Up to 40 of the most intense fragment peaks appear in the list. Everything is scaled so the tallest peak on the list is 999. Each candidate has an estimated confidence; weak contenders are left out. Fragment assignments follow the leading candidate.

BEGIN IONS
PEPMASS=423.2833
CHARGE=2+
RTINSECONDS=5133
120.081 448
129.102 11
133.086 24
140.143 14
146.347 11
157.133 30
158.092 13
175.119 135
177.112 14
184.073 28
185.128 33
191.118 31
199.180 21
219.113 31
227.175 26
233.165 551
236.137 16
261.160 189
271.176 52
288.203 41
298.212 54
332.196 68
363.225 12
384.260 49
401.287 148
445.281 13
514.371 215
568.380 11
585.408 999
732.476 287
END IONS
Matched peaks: 175.119: y1 | 288.203: y2 | 401.287: y3 | 514.371: y4 | 585.408: y5 | 732.476: y6 | 261.160: b2 | 332.196: b3 | 445.281: b4 | 158.092: y1-NH3 | 271.176: y2-NH3 | 384.260: y3-NH3 | 568.380: y5-NH3 | 233.165: a2 | 157.133: int(AI-CO) | 185.128: int(AI) | 191.118: int(FA-CO) | 199.180: int(IL-CO) | 219.113: int(FA) | 227.175: int(IL) | 298.212: int(AIL) | 120.081: imm(F)
Interpretation: LFAILIR
Match confidence: confident, 99%
Formula: C42H72N10O8; Precursor error: -1.7 ppm; Matched intensity: 96%; Cleavages seen: 6 of 6; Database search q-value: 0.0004; Protein match: Dipeptidase (A0A0F7SWB4); Protein's organism: Phaffia rhodozyma; Precursor neutral mass: 844.552 Da; Stretches of unproven order: none

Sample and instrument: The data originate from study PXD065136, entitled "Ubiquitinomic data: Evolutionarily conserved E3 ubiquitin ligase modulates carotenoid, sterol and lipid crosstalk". This sample is of Phaffia rhodozyma origin. The digestion used trypsin. Recorded with HCD fragmentation (instrument: Q Exactive HF-X).